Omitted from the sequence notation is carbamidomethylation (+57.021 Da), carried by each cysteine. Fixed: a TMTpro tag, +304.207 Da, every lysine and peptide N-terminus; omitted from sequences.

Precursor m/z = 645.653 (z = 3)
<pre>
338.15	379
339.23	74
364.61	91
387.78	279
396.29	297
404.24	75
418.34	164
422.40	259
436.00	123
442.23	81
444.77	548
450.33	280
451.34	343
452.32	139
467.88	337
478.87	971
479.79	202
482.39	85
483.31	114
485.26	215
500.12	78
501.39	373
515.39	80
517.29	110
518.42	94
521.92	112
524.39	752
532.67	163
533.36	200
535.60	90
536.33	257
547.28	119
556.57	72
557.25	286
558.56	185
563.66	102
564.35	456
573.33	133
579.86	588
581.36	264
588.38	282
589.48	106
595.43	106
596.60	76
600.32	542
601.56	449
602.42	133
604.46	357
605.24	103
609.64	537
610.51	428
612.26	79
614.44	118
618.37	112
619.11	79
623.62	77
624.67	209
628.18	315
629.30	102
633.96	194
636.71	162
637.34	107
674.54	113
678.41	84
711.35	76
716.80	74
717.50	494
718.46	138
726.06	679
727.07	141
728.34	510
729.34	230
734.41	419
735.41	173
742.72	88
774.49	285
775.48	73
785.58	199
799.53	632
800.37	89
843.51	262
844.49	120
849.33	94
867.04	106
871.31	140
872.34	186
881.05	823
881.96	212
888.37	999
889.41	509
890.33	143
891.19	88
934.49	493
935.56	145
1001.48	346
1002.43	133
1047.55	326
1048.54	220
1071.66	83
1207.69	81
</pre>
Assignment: IGLEGCLCQDFYR
Estimated confidence: 99%
Theoretical neutral mass: 1933.9351 Da
Bond coverage: 11 of 12
From protein: Cleavage and polyadenylation specificity factor subunit 2 (CPSF2, Q9P2I0)
Protein's organism: Homo sapiens
Neutral mass: 1933.937 Da
Residues the ladder does not order: G2-L3
Fragment matches: 338.15 is y2; 418.34 is b1; 444.77 is y6^2; 467.88 is b6^2; 485.26 is y3; 501.39 is y7^2; 524.39 is b7^2; 581.36 is y8^2; 588.38 is b3; 589.48 is b3 isotope; 595.43 is b8-H2O^2; 600.32 is y4; 604.46 is b8^2; 609.64 is y9^2; 674.54 is y10^2; 711.35 is y5-NH3; 716.80 is b10-H2O^2; 717.50 is b4; 718.46 is b4 isotope; 726.06 is b10^2; 728.34 is y5; 729.34 is y5 isotope; 774.49 is b5; 775.48 is b5 isotope; 799.53 is b11^2; 881.05 is b12^2; 888.37 is y6; 889.41 is y6 isotope; 934.49 is b6; 935.56 is b6 isotope; 1001.48 is y7; 1002.43 is y7 isotope; 1047.55 is b7; 1048.54 is b7 isotope; 1207.69 is b8

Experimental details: Biological source: Homo sapiens. Sample details: material: retina (macular punch inferior to fovea); mixed in multiplex: post-mortem interval 12 h and 18 h, 7 donors; fraction: high pH fraction 26% acetonitrile. Peptides were produced with trypsin as the protease. The mass spectrometer used was Orbitrap Eclipse, with CID as the fragmentation method. Low-resolution MS/MS; allow 0.5 m/z on fragment masses.